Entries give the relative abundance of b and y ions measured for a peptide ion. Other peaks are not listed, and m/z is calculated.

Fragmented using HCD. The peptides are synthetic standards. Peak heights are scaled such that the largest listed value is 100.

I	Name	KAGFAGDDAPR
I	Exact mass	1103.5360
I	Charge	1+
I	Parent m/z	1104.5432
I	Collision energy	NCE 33
m/z | int % | Ion
--- | --- | ---
343.209 | 100 | y3
458.236 | 48 | y4
272.172 | 21 | y2
175.119 | 15 | y1
762.342 | 11 | b8
833.379 | 11 | b9
647.315 | 7 | b7
905.411 | 5 | y9
475.266 | 5 | b5
701.321 | 4 | y7
573.263 | 3 | y5
976.448 | 3 | y10
630.284 | 2 | y6
532.288 | 2 | b6
404.229 | 2 | b4
930.432 | 2 | b10
848.390 | 1 | y8
257.161 | 1 | b3
200.139 | 1 | b2
$$$$

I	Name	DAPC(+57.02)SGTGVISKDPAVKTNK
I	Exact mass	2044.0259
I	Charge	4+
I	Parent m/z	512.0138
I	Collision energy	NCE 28
m/z | int % | Ion
--- | --- | ---
620.328 | 100 | y18^3
379.232 | 62 | y7^2
187.071 | 19 | b2
600.851 | 15 | y11^2
544.309 | 15 | y10^2
534.633 | 12 | y16^3
147.113 | 12 | y1
587.977 | 11 | y17^3
505.623 | 8 | y15^3
757.457 | 8 | y7
801.446 | 7 | y16^2
500.793 | 5 | y9^2
595.633 | 4 | b18^3
881.462 | 4 | y17^2
872.484 | 4 | y8
400.903 | 4 | y11^3
362.203 | 3 | y3
587.282 | 3 | b12^2
363.208 | 3 | y10^3
490.298 | 2 | y4
436.745 | 2 | y8^2
$$$$

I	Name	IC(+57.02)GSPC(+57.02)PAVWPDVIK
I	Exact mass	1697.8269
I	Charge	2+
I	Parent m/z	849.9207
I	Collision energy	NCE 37
m/z | int % | Ion
--- | --- | ---
571.345 | 100 | y5
757.424 | 48 | y6
274.122 | 45 | b2
1024.583 | 44 | y9
331.143 | 20 | b3
260.197 | 16 | y2
1281.666 | 14 | y11
359.265 | 13 | y3
147.113 | 13 | y1
418.175 | 10 | b4
856.493 | 10 | y7
474.292 | 7 | y4
927.530 | 5 | y8
512.795 | 4 | y9^2
1184.613 | 4 | y10
1425.719 | 3 | y13
592.810 | 3 | y10^2
675.259 | 2 | b6
641.337 | 2 | y11^2
942.417 | 2 | b9
515.228 | 1 | b5
843.349 | 1 | b8
1368.698 | 1 | y12
1128.496 | 1 | b10
$$$$

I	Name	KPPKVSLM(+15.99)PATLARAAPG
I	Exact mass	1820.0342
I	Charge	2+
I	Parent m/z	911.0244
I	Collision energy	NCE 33
m/z | int % | Ion
--- | --- | ---
846.977 | 100 | y17^2
924.526 | 79 | y10
226.155 | 52 | b2
323.208 | 44 | b3
1271.678 | 27 | y13
173.092 | 19 | y2
1595.894 | 17 | y16
798.451 | 14 | y16^2
1071.562 | 12 | y11
824.982 | 12 | b16^2
550.371 | 11 | b5
1498.841 | 11 | y15
451.303 | 10 | b4
1370.746 | 8 | y14
756.436 | 6 | y8
244.129 | 5 | y3
$$$$

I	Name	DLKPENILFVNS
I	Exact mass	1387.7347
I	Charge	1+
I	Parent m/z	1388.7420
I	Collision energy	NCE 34
m/z | int % | Ion
--- | --- | ---
810.436 | 100 | b7
697.352 | 82 | b6
923.520 | 59 | b8
1070.588 | 53 | b9
1169.656 | 40 | b10
1032.536 | 36 | y9
583.309 | 32 | b5
1283.699 | 20 | b11
357.213 | 18 | b3
1160.631 | 11 | y10
1273.715 | 10 | y11
229.118 | 6 | b2
220.093 | 6 | y2
579.314 | 6 | y5
319.161 | 5 | y3
466.230 | 4 | y4
$$$$

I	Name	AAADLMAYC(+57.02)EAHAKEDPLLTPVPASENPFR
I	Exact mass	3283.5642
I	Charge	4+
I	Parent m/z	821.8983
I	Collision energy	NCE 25
m/z | int % | Ion
--- | --- | ---
459.227 | 100 | y8^2
917.448 | 67 | y8
1086.509 | 13 | b20^2
1113.569 | 13 | y10
557.288 | 12 | y10^2
1184.569 | 10 | b22^2
442.230 | 10 | b5
143.081 | 9 | b2
749.358 | 9 | y6
329.146 | 7 | b4
573.270 | 7 | b6
1035.985 | 5 | b19^2
644.307 | 5 | b7
820.395 | 5 | y7
607.812 | 5 | y11^2
214.119 | 4 | b3
724.675 | 4 | b20^3
979.443 | 4 | b18^2
533.283 | 3 | y4
1016.516 | 3 | y9
419.240 | 3 | y3
757.026 | 2 | b21^3
662.326 | 2 | y5
807.371 | 2 | b8
1214.616 | 1 | y11
1048.171 | 1 | y28^3
874.374 | 1 | b16^2
1037.491 | 1 | b29^3
690.992 | 1 | b19^3
508.762 | 1 | y9^2
948.455 | 1 | y25^3
1135.035 | 1 | b21^2
175.119 | 1 | y1
1024.492 | 1 | y27^3
653.298 | 1 | b18^3
988.469 | 1 | b28^3
1375.577 | 1 | b13
1304.540 | 1 | b12
875.089 | 1 | b25^3
790.049 | 1 | b22^3
967.401 | 1 | b9
1747.741 | 1 | b16
904.774 | 1 | y24^3
752.340 | 1 | b14^2
769.422 | 1 | y14^2
322.187 | 1 | y2
210.124 | 1 | y3^2
375.182 | 1 | y6^2
$$$$

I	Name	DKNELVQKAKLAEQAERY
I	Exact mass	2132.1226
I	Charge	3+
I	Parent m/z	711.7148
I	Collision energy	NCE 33
m/z | int % | Ion
--- | --- | ---
866.400 | 100 | y7
244.129 | 70 | b2
979.484 | 68 | y8
945.508 | 64 | y16^2
795.363 | 52 | y6
666.321 | 47 | y5
358.172 | 43 | b3
767.423 | 39 | y13^2
823.965 | 33 | y14^2
538.262 | 33 | y4
1178.616 | 29 | y10
1107.579 | 28 | y9
338.182 | 28 | y2
888.486 | 27 | y15^2
653.859 | 26 | y11^2
717.889 | 24 | y12^2
487.215 | 23 | b4
554.293 | 20 | y9^2
577.830 | 18 | b10^2
634.372 | 15 | b11^2
600.299 | 15 | b5
699.367 | 14 | b6
467.225 | 12 | y3
182.081 | 12 | y1
589.812 | 10 | y10^2
669.891 | 8 | b12^2
1026.558 | 6 | b9
827.426 | 6 | b7
734.412 | 5 | b13^2
513.783 | 5 | b9^2
1009.555 | 4 | y17^2
955.521 | 4 | b8
798.441 | 3 | b14^2
$$$$

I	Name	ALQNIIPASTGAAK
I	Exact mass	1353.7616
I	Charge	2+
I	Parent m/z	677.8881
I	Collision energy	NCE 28
m/z | int % | Ion
--- | --- | ---
702.378 | 100 | y8
815.462 | 59 | y9
540.314 | 25 | b5
1042.589 | 19 | y11
427.230 | 16 | b4
928.546 | 11 | y10
313.187 | 10 | b3
185.128 | 7 | b2
653.398 | 6 | b6
585.828 | 5 | y12^2
534.288 | 3 | y6
346.208 | 3 | y4
605.325 | 2 | y7
147.113 | 2 | y1
1170.648 | 2 | y12
447.256 | 2 | y5
351.693 | 1 | y8^2
218.150 | 1 | y2
408.235 | 1 | y9^2
289.187 | 1 | y3
$$$$

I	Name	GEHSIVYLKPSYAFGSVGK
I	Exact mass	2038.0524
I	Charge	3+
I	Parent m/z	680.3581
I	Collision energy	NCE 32
m/z | int % | Ion
--- | --- | ---
1012.510 | 100 | y10
506.759 | 46 | y10^2
623.315 | 45 | b6
786.378 | 40 | b7
899.462 | 30 | b8
204.134 | 30 | y2
411.162 | 29 | b4
915.457 | 27 | y9
324.130 | 25 | b3
594.325 | 24 | y6
665.362 | 24 | y7
524.246 | 21 | b5
828.425 | 21 | y8
447.256 | 17 | y5
758.414 | 13 | y14^2
570.806 | 13 | y11^2
147.113 | 12 | y1
858.472 | 11 | y16^2
1140.605 | 9 | y11
303.203 | 8 | y3
390.235 | 7 | y4
814.956 | 5 | y15^2
708.880 | 4 | y13^2
1027.557 | 3 | b9
927.001 | 3 | y17^2
1253.689 | 3 | y12
187.071 | 2 | b2
562.809 | 2 | b10^2
1416.752 | 2 | y13
723.375 | 2 | b13^2
918.470 | 2 | b17^2
312.161 | 1 | b6^2
$$$$

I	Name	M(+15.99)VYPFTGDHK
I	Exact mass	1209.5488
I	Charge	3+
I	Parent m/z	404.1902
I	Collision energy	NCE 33
m/z | int % | Ion
--- | --- | ---
284.172 | 100 | y2
557.268 | 95 | y5
410.174 | 90 | b3
456.220 | 70 | y4
147.113 | 54 | y1
247.111 | 32 | b2
704.336 | 27 | y6
401.198 | 20 | y7^2
801.389 | 14 | y7
507.227 | 12 | b4
399.199 | 12 | y3
279.138 | 10 | y5^2
200.103 | 7 | y3^2
228.614 | 5 | y4^2
142.589 | 3 | y2^2
$$$$

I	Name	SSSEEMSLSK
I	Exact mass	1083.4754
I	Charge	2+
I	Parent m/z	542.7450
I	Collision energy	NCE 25
m/z | int % | Ion
--- | --- | ---
910.419 | 100 | y8
175.071 | 65 | b2
694.344 | 47 | y6
455.713 | 37 | y8^2
823.387 | 32 | y7
565.301 | 28 | y5
234.145 | 21 | y2
434.261 | 21 | y4
499.229 | 15 | y9^2
147.113 | 10 | y1
997.451 | 6 | y9
347.229 | 5 | y3
391.146 | 5 | b4
520.189 | 3 | b5
262.103 | 3 | b3
412.197 | 2 | y7^2
$$$$